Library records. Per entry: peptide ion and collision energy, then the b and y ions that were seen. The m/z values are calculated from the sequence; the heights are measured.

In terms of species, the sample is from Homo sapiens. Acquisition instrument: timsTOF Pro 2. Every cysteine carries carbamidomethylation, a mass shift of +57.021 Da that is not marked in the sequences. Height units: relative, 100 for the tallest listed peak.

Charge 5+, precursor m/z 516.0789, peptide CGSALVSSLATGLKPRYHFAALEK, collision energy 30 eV
(305.091 36) b(3)
(376.129 95) b(4)
(389.239 41) y(3)
(460.277 29) y(4)
(489.213 34) b(5)
(531.314 31) y(5)
(588.281 21) b(6)
(616.333 52) y(10)²⁺
(678.382 43) y(6)
(680.380 33) y(11)²⁺
(736.922 37) y(12)²⁺
(762.345 39) b(8)
(765.433 55) y(13)²⁺
(815.957 47) y(14)²⁺
(851.475 100) y(15)²⁺
(951.533 41) y(17)²⁺
(1215.634 27) b(23)²⁺
(1529.859 31) y(13)

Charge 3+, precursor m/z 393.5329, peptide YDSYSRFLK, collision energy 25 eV
(260.197 56) y(2)
(450.751 100) y(7)²⁺
(508.264 39) y(8)²⁺
(563.366 38) y(4)
(650.398 73) y(5)
(813.462 58) y(6)

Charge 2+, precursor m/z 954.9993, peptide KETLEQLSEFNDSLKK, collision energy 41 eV
(475.324 57) y(4)
(601.319 65) b(5)
(704.394 53) y(6)
(842.462 100) b(7)
(980.505 38) y(8)
(1067.537 50) y(9)

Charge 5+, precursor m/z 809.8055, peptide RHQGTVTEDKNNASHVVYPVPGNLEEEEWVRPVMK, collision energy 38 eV
(422.226 97) b(3)
(479.247 78) b(4)
(576.791 66) b(10)²⁺
(630.376 85) y(5)
(769.869 78) b(14)²⁺
(780.411 100) b(7)
(838.398 76) b(15)²⁺
(906.951 85) y(15)²⁺
(937.467 67) b(17)²⁺
(1005.012 87) y(17)²⁺
(1044.566 55) y(8)
(1117.059 45) b(20)²⁺
(1165.585 67) b(21)²⁺

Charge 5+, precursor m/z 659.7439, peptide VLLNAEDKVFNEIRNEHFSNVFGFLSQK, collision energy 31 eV
(213.160 80) b(2)
(362.203 48) y(3)
(413.727 51) y(7)²⁺
(475.287 80) y(4)
(622.356 59) y(5)
(637.332 100) y(11)²⁺
(679.377 70) y(6)
(686.859 63) b(12)²⁺
(826.446 49) y(7)
(878.473 91) b(15)²⁺
(905.455 73) y(15)²⁺
(961.997 38) y(16)²⁺
(1273.658 52) y(11)

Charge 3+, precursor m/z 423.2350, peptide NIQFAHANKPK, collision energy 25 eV
(347.703 63) y(6)²⁺
(372.261 59) y(3)
(383.222 50) y(7)²⁺
(456.756 85) y(8)²⁺
(486.303 78) y(4)
(503.261 77) b(4)
(512.770 100) b(9)²⁺
(520.785 16) y(9)²⁺
(557.341 16) y(5)
(694.399 57) y(6)
(765.437 37) y(7)
(912.505 21) y(8)